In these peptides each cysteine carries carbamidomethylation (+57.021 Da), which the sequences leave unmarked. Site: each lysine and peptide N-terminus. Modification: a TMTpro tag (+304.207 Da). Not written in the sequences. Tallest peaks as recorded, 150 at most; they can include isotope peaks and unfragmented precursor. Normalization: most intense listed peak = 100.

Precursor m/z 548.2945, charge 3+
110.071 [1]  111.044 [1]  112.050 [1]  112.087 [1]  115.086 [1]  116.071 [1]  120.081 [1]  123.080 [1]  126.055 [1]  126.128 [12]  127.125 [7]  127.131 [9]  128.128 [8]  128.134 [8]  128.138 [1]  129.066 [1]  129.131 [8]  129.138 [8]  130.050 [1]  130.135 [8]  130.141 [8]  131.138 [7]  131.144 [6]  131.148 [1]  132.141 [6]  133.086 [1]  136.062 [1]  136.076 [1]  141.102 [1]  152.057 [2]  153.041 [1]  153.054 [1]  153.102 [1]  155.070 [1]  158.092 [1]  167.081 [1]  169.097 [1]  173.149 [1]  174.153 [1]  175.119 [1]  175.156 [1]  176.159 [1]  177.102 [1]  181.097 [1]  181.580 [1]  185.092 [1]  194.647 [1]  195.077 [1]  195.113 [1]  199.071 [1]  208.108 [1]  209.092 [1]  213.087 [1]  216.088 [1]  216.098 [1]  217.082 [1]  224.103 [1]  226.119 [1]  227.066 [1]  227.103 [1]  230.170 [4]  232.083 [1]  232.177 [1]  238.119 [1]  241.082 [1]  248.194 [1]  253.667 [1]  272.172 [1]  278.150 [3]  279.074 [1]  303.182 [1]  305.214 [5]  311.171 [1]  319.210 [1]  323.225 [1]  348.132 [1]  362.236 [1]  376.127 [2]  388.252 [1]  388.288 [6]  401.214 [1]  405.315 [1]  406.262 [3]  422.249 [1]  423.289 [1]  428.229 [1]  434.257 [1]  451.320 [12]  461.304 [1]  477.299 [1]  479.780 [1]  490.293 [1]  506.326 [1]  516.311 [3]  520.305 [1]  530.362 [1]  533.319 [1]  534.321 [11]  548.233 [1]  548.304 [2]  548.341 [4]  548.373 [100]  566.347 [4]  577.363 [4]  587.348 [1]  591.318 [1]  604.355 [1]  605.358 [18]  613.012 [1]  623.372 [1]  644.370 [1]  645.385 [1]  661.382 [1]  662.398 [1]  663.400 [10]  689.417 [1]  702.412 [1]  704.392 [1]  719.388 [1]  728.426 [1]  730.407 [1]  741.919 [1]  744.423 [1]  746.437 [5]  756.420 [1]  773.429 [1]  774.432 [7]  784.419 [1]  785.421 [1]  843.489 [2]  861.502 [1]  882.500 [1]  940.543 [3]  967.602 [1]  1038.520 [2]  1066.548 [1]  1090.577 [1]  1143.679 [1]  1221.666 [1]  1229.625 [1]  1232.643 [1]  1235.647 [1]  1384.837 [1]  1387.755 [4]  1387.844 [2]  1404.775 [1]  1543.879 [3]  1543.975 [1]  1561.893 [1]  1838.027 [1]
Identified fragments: 605.358 [b3]; 451.320 [y1]; 126.128 [reporter ion]; 534.321 [b2]; 663.400 [y3]; 127.131 [reporter ion]; 128.128 [reporter ion]; 130.141 [reporter ion]; 128.134 [reporter ion]; 129.138 [reporter ion]; 130.135 [reporter ion]; 129.131 [reporter ion]; 131.138 [reporter ion]; 127.125 [reporter ion]; 131.144 [reporter ion]; 132.141 [reporter ion]; 305.214 [cleaved tag]; 746.437 [y4-H3PO4]; 577.363 [a3]; 566.347 [y2]; 516.311 [b2-H2O]; 406.262 [b1]; 940.543 [y6-H3PO4]; 376.127 [int. PPT[+79.9663]]; 843.489 [y5-H3PO4]; 1038.520 [y6]; 506.326 [a2]; 882.500 [b6-H3PO4]; 587.348 [b3-H2O]; 213.087 [int. PD]; 279.074 [int. PT[+79.9663]]; 422.249 [y5-H3PO4²⁺]; 195.113 [int. PP]; 185.092 [int. PD-CO]; 645.385 [y3-H2O]; 169.097 [int. AP]; 702.412 [b4]; 128.138 [reporter ion]; 141.102 [int. AP-CO]; 131.148 [reporter ion]
ID: TQAPPT[+79.9663]PDK
Reliability: 0.99
Close rivals: none
Chemical formula: C57[13C]14H118N13[15N]4O24P
Monoisotopic mass: 1641.8624 Da
Error: -0.5 ppm
Matched intensity: 51%
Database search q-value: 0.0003
Protein: Solute carrier family 12 member 7 (Slc12a7, Q9WVL3)
Residues: 968-976
Observed mass: 1641.862 Da
Order not fixed by the main ion series: P5-T6

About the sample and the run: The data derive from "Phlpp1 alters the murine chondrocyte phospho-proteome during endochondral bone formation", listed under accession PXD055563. Sample origin: Mus musculus. Sample conditions: material: chondrocytes; extract: phosphopeptide enriched (Fe-NTA); fraction: 06. The protein sample was treated with trypsin for digestion. The instrument was Orbitrap Fusion Lumos.